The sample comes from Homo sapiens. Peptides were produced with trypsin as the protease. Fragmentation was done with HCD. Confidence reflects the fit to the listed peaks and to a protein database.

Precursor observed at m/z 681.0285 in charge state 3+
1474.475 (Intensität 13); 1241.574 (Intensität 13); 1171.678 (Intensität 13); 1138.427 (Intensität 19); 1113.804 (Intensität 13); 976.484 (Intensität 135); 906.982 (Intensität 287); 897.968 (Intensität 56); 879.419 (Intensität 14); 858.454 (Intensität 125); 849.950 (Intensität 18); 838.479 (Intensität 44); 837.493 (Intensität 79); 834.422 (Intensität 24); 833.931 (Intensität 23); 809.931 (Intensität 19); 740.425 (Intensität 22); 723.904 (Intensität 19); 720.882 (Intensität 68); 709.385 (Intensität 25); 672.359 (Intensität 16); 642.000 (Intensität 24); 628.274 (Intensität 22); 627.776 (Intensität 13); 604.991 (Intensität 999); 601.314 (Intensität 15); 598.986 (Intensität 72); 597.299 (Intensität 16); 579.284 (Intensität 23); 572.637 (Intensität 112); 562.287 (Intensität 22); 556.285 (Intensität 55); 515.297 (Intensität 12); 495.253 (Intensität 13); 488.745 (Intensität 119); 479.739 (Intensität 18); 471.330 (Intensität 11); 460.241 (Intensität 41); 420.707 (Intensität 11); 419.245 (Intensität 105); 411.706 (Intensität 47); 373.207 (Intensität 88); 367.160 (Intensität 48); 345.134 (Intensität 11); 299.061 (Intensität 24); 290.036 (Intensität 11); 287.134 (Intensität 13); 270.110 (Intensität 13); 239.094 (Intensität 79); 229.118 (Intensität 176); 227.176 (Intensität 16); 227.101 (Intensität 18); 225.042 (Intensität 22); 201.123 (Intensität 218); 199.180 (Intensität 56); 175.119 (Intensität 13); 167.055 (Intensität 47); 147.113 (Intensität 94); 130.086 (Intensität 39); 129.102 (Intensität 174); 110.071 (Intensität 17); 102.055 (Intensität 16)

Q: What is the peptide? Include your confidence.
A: VEPPGDKTLKPGPGAHSPEK
How sure: 0.99

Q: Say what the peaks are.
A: 604.991 [y18^3], 906.982 [y18^2], 201.123 [a2], 229.118 [b2], 129.102 [y1-H2O], 976.484 [y10], 858.454 [y17^2], 488.745 [y10^2], 572.637 [y17^3], 147.113 [y1], 373.207 [y3], 897.968 [y18-H2O^2], 367.160 [internal PPGD], 411.706 [y8^2], 460.241 [y4], 130.086 [y1-NH3], 579.284 [y5-H2O], 809.931 [y16^2], 723.904 [y14^2], 479.739 [y10-H2O^2], 849.950 [y17-NH3^2], 110.071 [immonium H], 102.055 [immonium E], 597.299 [y5], 495.253 [internal PPGDK], 270.110 [internal PGD], 471.330 [internal KTLK]